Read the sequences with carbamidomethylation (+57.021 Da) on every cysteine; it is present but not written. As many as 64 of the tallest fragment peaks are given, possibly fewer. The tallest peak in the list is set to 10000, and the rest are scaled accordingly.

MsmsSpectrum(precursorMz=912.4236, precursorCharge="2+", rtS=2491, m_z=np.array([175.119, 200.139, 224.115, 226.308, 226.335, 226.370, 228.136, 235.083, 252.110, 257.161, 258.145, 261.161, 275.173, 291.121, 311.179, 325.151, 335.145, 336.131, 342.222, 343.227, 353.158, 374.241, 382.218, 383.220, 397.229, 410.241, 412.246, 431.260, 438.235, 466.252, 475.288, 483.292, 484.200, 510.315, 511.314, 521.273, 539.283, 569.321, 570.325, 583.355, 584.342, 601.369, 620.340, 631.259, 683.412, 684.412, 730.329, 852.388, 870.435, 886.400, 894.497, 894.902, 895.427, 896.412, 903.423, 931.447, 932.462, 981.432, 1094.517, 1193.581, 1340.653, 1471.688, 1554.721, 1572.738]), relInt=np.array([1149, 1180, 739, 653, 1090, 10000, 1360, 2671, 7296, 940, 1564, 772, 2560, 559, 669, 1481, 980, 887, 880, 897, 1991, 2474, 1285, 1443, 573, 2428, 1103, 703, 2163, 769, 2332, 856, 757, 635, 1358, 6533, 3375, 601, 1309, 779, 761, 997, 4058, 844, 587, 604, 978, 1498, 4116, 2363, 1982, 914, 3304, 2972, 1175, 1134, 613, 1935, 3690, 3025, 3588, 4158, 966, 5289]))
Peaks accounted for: y1 +R at 175.119 | y6 at 852.388 | y7 +E at 981.432 | y8 +L at 1094.517 | y9 +V at 1193.581 | y10 +F at 1340.653 | y11 +M at 1471.688 | y12 +T at 1572.738 | b2 +NH at 252.110 | b3 +T at 353.158 | b4 +M at 484.200 | b5 +F at 631.259 | b6 +V at 730.329 | y12-H2O at 1554.721 | b2-NH3 at 235.083 | b3-H2O at 335.145 | b3-NH3 at 336.131 | a2 at 224.115 | precursor-H2O^2+ at 903.423
Hits:
1) NHTMFVLEQEEYQR, confident, 99%
Chemical formula: C79H118N22O26S
Precursor mass error: +1.0 ppm
Share of listed intensity explained: 35%
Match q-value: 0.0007
Protein match: Myosin-14 (MYH14, Q7Z406)
Protein's organism: Homo sapiens
Order taken from the database: N1-H2, Q9-Q13

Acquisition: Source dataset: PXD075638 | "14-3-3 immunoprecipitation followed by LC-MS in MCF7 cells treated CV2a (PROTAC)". This one is from Homo sapiens. Conditions of this sample: strain: MCF7; material: cells; extract: pan-14-3-3 immunoprecipitation. Peptides were generated by digestion with trypsin. Instrument: Orbitrap Exploris 480; fragmentation: HCD.